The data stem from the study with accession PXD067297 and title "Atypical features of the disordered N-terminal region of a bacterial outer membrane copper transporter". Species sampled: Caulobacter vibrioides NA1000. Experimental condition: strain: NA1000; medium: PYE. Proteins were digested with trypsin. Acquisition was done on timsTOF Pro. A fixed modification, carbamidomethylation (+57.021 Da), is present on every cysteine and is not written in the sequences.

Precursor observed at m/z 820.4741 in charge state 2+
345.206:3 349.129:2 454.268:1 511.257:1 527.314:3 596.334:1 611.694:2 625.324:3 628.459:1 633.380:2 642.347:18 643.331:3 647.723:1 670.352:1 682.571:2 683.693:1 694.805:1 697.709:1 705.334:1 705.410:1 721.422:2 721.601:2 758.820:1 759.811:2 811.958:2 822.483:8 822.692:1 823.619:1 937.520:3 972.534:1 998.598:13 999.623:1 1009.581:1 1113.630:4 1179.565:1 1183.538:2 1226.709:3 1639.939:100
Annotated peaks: 998.60 y10, 1113.63 y11, 1226.71 y12, 527.31 b5, 642.35 b6, 937.52 b9, 625.32 b6-17, 596.33 b12-17^2, 811.96 prec-17^2, 1639.94 prec, 454.27 int(PVVAS)
Assignment: AKVDLDPVVASIGLSR (prob. 0.90)
Chemical formula: C72H126N20O23; Precursor mass error: +1.9 ppm; Intensity explained: 76%; Backbone bonds with an ion: 4 of 15; Protein's organism: Caulobacter vibrioides; Neutral mass: 1638.934 Da; Residues whose order the peaks leave open: A1-D4, P7-V9, A10-R16